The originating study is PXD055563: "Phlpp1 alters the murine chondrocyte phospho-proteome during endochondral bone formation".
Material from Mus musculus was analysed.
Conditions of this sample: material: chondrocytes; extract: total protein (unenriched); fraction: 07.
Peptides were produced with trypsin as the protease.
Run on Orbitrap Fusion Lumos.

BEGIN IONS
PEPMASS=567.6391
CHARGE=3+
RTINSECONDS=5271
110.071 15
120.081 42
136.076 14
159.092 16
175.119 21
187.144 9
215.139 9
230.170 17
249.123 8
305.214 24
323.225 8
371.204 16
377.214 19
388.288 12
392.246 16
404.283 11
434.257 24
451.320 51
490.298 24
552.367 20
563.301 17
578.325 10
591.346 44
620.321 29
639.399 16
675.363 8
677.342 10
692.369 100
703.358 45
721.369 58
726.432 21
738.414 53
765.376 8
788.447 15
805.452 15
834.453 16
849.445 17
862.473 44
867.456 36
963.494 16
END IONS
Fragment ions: y1 +R (175.119), y3 +TT (377.214), y4 +L (490.298), y5 +T (591.346), y6 +F (738.414), y7 +E (867.456), b1 +(tmtpro)-E (434.257), b2 +E (563.301), b3 +G (620.321), b4 +T (721.369), b5 +L (834.453), b6 +E (963.494), y7-H2O (849.445), b4-H2O (703.358), int(TL-CO) (187.144), int(TL) (215.139), int(FT) (249.123), imm. F (120.081), intact tag (305.214)
Sequence: (tmtpro)-EEGTLEFTLTTR (very high)
PTMs: a TMTpro tag on the N-terminus
Theoretical neutral mass: 1699.8953 Da
Precursor mass error: +0.1 ppm
Bonds covered: 10 of 11
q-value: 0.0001
Protein match: Chondroitin sulfate proteoglycan 4 (Cspg4, Q8VHY0)
Taxon: Mus musculus
Probably mixed in: (tmtpro)-SWNLGLSSTK(tmtpro)/3 at m/z 567.67, with y1 (451.320), y2 (552.367), b2 (578.325), y3 (639.399), b3 (692.369), y4 (726.432), b4 (805.452), b5 (862.473)